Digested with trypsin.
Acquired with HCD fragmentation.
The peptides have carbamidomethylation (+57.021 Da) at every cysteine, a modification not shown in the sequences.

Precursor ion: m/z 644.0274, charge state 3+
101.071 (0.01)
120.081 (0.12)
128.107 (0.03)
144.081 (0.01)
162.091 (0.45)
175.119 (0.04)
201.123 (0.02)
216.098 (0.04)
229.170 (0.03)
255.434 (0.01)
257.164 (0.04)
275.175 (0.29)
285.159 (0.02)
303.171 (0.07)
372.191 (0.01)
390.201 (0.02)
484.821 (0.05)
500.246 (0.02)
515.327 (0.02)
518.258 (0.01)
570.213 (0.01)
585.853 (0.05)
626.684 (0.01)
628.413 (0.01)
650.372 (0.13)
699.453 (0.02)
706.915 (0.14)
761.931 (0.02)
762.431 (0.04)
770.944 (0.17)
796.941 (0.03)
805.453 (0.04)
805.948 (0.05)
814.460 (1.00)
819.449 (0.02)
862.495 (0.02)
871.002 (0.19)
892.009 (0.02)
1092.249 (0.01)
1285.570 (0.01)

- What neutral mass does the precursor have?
  With 1.00728 as the proton mass, (m/z − 1.00728) × 3 = 1929.060 Da.

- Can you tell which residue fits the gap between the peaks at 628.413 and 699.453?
  With a residue mass of 71.037, alanine (A) matches the gap of 71.040.

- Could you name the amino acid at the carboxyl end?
  Arginine [R].

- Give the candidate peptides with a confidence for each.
  [Acetyl]-FLSQIESDRLALLQVR (99%)

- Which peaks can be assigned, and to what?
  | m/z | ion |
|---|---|
| 814.460 | y14++ |
| 162.091 | a1 |
| 275.175 | a2 |
| 871.002 | y15++ |
| 770.944 | y13++ |
| 706.915 | y12++ |
| 650.372 | y11++ |
| 120.081 | F immonium |
| 303.171 | b2 |
| 805.948 | y14-NH3++ |
| 585.853 | y10++ |
| 484.821 | y8++ |
| 257.164 | y2-NH3 |
| 175.119 | y1 |
| 762.431 | y13-NH3++ |
| 216.098 | int(SQ) |
| 805.453 | y14-H2O++ |
| 285.159 | b2-H2O |
| 699.453 | y6 |
| 390.201 | b3 |
| 201.123 | int(LS) |
| 761.931 | y13-H2O++ |
| 862.495 | y15-NH3++ |
| 500.246 | b4-H2O |
| 515.327 | y4 |
| 101.071 | Q immonium |
| 372.191 | b3-H2O |
| 628.413 | y5 |
| 518.258 | b4 |

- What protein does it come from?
  Hexokinase HKDC1 (HKDC1, Q2TB90), residues 785 to 800; number of other genes with the same peptide: 1.

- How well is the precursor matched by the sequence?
  Using the theoretical m/z of 644.0301, one obtains an error of -4.1 ppm.

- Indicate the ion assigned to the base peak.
  Assignment for m/z 814.460: y14++, i.e. the last 14 residues (SQIESDRLALLQVR), charge 2+.